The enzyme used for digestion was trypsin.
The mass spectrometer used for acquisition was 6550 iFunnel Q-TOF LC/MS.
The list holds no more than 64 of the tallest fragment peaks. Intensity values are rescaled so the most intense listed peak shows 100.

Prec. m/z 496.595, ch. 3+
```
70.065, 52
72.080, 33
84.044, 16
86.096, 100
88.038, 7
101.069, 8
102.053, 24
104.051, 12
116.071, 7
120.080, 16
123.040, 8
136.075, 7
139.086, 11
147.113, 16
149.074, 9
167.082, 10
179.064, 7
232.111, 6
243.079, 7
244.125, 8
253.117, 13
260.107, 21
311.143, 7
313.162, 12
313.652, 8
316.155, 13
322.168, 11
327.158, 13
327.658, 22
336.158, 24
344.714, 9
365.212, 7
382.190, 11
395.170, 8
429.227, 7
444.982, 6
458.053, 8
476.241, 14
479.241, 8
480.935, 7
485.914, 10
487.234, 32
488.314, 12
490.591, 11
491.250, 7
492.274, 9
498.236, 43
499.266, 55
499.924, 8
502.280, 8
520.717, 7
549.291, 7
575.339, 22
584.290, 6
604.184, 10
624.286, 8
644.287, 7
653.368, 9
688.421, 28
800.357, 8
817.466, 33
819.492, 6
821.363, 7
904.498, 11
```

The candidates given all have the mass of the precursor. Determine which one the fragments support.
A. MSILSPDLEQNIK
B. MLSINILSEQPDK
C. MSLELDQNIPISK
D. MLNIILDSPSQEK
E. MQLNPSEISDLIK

E, namely MQLNPSEISDLIK. Series b and y, matched ions: 1 for A, 2 for B, 1 for C, 2 for D and 11 for E.

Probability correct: 99%
Peaks accounted for:
- 70.065: P immonium
- 84.044: E-18 immonium
- 86.096: L/I immonium
- 88.038: D immonium
- 101.069: Q immonium
- 102.053: E immonium
- 104.051: M immonium
- 147.113: y1
- 232.111: a2
- 243.079: b2-17
- 260.107: b2
- 344.714: y6^2
- 487.234: b4
- 488.314: y4
- 490.591: precursor-18^3
- 492.274: y9-18^2
- 549.291: y10-18^2
- 575.339: y5
- 584.290: b5
- 688.421: y6
- 800.357: b7
- 817.466: y7
- 904.498: y8